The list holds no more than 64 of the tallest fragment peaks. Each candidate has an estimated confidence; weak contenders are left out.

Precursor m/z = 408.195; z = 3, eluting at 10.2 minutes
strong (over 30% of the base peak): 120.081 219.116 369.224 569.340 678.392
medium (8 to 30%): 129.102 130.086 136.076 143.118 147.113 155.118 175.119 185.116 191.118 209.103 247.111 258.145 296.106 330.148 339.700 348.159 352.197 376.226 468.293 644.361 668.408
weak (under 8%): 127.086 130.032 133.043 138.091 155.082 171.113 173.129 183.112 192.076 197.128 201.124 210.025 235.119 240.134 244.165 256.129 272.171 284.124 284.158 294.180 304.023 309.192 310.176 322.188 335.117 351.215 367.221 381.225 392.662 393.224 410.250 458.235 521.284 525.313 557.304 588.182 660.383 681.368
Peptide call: not identified
Observed mass: 1221.563 Da

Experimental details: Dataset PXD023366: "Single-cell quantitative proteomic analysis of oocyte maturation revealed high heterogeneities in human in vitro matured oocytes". Biological source: Homo sapiens. The sample: material: oocyte (single cell); time: metaphase II; treatment: in vitro maturation. Protein digestion was performed with trypsin. The instrument in this experiment was Q Exactive HF; ions were fragmented by HCD.